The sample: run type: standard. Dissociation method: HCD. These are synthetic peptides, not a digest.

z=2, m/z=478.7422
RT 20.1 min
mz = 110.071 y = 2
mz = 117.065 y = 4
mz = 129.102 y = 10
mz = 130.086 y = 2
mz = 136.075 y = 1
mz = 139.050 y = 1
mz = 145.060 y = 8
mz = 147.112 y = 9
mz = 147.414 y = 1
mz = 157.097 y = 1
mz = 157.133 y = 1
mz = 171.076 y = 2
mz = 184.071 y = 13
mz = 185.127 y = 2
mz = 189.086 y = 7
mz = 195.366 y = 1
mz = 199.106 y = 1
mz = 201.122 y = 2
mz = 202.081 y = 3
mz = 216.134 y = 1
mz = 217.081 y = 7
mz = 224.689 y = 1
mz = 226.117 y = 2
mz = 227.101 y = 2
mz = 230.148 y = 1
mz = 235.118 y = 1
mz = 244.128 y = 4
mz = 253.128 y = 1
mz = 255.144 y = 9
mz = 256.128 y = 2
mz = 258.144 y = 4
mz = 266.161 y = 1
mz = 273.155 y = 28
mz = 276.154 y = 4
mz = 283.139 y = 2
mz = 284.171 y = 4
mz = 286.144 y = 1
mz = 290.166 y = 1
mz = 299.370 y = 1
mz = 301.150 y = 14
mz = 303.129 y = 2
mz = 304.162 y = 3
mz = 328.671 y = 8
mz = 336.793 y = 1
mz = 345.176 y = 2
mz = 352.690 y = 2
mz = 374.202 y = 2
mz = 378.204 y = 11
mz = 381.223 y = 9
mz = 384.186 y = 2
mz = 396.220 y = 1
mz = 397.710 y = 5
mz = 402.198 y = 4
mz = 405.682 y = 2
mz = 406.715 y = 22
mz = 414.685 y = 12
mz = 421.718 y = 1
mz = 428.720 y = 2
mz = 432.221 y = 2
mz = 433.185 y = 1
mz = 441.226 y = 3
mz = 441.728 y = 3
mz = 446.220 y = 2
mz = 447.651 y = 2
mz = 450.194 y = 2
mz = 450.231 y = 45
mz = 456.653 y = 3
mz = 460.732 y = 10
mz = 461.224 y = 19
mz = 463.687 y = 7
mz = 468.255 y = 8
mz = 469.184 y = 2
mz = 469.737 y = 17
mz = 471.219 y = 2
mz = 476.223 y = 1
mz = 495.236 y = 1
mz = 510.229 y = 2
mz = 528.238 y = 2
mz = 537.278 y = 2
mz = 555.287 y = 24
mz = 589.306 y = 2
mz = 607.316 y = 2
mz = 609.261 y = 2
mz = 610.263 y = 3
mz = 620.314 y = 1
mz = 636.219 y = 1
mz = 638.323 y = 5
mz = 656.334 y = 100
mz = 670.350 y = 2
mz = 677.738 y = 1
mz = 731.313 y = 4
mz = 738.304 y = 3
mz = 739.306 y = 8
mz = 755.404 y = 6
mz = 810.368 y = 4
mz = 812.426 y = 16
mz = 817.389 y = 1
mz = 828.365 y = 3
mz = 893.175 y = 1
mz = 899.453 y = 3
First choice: GSGVTSSPHK, probability 99%
Matched intensity: 73%
Precursor neutral mass: 955.470 Da
Order not fixed by the main ion series: none
Peak annotations: 147.112 -> y1, 284.171 -> y2, 381.223 -> y3, 468.255 -> y4, 555.287 -> y5, 656.334 -> y6, 328.671 -> y6++, 755.404 -> y7, 378.204 -> y7++, 812.426 -> y8, 406.715 -> y8++, 899.453 -> y9, 450.231 -> y9++, 145.060 -> b2, 202.081 -> b3, 301.150 -> b4, 402.198 -> b5, 810.368 -> b9, 129.102 -> y1-H2O, 130.086 -> y1-NH3, 266.161 -> y2-H2O, 537.278 -> y5-H2O, 638.323 -> y6-H2O, 397.710 -> y8-H2O++, 441.226 -> y9-H2O++, 184.071 -> b3-H2O, 283.139 -> b4-H2O, 384.186 -> b5-H2O, 471.219 -> b6-H2O, 117.065 -> a2, 273.155 -> a4, 374.202 -> a5, 469.737 -> parent-H2O++, 157.097 -> int. GV, 171.076 -> int. TS-H2O, 189.086 -> int. TS, 201.122 -> int. VT, 226.117 -> int. SGV-H2O, 235.118 -> int. PH, 244.128 -> int. SGV, 258.144 -> int. GVT, 345.176 -> int. SGVT, 110.071 -> immonium H, 441.728 -> y9-H2O++ isotope